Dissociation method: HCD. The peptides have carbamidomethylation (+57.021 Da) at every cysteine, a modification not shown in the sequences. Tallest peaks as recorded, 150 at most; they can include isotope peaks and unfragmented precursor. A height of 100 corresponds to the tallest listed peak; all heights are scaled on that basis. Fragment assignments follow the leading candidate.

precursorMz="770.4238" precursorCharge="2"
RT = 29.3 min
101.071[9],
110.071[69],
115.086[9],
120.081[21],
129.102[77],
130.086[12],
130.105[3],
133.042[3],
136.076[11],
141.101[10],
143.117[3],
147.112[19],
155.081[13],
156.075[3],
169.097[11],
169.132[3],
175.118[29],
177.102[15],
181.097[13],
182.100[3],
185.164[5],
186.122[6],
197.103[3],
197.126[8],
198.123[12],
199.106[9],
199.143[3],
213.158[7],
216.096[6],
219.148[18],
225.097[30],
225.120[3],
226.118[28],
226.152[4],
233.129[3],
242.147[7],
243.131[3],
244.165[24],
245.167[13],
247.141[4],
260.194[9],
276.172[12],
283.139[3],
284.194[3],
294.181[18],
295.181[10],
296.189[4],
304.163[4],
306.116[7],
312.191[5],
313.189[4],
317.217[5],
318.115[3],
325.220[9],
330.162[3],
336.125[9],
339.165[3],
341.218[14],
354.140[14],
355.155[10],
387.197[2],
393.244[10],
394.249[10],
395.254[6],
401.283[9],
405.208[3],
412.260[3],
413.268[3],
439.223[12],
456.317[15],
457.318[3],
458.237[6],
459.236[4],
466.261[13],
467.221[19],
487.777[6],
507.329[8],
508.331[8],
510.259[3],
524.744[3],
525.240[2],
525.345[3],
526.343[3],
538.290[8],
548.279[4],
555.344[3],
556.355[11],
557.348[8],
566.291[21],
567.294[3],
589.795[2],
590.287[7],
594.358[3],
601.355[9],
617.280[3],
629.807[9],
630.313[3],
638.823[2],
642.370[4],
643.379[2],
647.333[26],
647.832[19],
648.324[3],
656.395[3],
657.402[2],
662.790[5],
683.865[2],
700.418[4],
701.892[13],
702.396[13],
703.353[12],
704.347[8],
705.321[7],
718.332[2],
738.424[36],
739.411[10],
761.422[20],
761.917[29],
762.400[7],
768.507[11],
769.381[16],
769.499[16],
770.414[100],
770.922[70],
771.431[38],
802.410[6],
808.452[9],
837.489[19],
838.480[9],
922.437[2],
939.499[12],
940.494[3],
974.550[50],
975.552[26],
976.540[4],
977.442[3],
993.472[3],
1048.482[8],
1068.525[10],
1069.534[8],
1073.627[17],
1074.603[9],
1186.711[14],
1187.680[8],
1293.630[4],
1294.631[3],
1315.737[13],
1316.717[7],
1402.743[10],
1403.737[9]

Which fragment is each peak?
110.071 is imm H, 175.118 is y1, 197.103 is a2, 225.097 is b2, 330.162 is int. SEL, 336.125 is b3-H2O, 354.140 is b3, 401.283 is y3, 467.221 is b4, 487.777 is y8++, 548.279 is b5-H2O, 566.291 is b5, 567.294 is b5 isotope, 601.355 is y5, 701.892 is y12++, 702.396 is y12++ isotope, 703.353 is b6, 738.424 is y6, 761.422 is precursor-H2O++, 761.917 is precursor-NH3++, 802.410 is b7, 837.489 is y7, 974.550 is y8, 975.552 is y8 isotope, 1073.627 is y9, 1186.711 is y10, 1315.737 is y11

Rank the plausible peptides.
1. HSELVHVHAELLR [very high, 99%]

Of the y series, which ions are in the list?
y1, y3, y5, y6, y7, y8, y9, y10, y11 and y12.